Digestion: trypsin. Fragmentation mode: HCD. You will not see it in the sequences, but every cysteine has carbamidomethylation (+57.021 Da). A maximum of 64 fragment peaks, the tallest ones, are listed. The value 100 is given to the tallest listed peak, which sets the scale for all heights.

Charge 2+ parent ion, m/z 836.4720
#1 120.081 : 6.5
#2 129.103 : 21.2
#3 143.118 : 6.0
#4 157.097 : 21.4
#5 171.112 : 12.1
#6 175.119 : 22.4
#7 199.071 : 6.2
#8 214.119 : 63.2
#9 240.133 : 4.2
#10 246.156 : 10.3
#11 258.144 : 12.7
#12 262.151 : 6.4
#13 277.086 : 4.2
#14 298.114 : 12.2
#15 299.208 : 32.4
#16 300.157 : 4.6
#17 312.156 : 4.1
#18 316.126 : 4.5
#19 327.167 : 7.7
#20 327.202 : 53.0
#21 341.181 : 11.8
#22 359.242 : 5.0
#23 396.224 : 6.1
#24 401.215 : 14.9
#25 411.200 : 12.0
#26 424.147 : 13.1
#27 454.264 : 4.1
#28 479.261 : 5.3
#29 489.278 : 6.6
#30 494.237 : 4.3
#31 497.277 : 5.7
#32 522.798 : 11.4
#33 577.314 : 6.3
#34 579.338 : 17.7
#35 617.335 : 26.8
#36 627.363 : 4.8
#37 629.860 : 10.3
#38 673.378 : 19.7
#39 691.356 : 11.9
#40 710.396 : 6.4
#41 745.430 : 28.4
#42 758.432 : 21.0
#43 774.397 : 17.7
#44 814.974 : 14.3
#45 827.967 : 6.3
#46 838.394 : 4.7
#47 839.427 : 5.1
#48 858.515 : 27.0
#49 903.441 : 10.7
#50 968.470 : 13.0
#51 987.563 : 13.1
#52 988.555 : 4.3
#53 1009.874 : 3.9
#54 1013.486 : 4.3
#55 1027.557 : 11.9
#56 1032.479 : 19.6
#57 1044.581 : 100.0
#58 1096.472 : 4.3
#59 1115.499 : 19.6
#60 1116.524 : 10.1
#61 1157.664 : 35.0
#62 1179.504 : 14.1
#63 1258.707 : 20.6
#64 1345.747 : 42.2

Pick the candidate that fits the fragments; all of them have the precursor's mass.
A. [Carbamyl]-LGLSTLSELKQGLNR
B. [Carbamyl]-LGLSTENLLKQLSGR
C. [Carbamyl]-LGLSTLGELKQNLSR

Select C ([Carbamyl]-LGLSTLGELKQNLSR). Matching the b and y ions to the spectrum gives 13 for A, 11 for B and 19 for C.

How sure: confident, 99%
Interpreted peaks: 175.119 -> y1, 262.151 -> y2, 489.278 -> y4, 617.335 -> y5, 745.430 -> y6, 858.515 -> y7, 987.563 -> y8, 1044.581 -> y9, 522.798 -> y9^2+, 1157.664 -> y10, 579.338 -> y10^2+, 1258.707 -> y11, 629.860 -> y11^2+, 1345.747 -> y12, 673.378 -> y12^2+, 758.432 -> y14^2+, 157.097 -> b1, 214.119 -> b2, 327.202 -> b3, 1027.557 -> y9-NH3, 396.224 -> b4-H2O, 497.277 -> b5-H2O, 129.103 -> a1, 299.208 -> a3, 827.967 -> parent-NH3^2+, 143.118 -> internal GL-CO, 171.112 -> internal GL, 240.133 -> internal GLS-H2O, 258.144 -> internal GLS, 300.157 -> internal LGE